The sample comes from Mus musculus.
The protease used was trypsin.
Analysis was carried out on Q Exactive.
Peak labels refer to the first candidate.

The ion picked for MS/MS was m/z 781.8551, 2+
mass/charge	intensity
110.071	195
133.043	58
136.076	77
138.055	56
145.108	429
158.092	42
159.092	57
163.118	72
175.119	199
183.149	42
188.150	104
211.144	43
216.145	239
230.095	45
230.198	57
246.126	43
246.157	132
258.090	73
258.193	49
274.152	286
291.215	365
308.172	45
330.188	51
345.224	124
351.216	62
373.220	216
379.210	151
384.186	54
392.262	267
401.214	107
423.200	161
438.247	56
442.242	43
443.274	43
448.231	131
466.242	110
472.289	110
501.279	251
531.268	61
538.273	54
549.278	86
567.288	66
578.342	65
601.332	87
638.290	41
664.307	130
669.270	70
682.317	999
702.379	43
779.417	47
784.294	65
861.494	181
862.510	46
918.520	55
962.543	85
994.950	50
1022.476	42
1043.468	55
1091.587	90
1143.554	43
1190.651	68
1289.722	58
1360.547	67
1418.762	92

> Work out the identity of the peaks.
291.22 y1 +K(itraq4), 392.26 y2 +T, 578.34 y3 +W, 779.42 y5 +NS, 308.17 b1 +(itraq4)-Y, 423.20 b2 +D, 669.27 b4 +MD, 784.29 b5 +D, 136.08 Y immonium, 159.09 W immonium, 145.11 whole tag

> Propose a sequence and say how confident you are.
* (itraq4)-YDMDDNSWTK(itraq4) [confident]

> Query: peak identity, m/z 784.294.
The peak at m/z 784.294 is assigned to b5, which represents the first 5 residues (YDMDD), charge 1+.

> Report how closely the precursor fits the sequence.
Theoretical m/z 781.8554; mass error -0.4 ppm.

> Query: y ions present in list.
y1, y2, y3 and y5.

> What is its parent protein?
Calicin (Ccin, Q8CDE2), residues 348 to 357.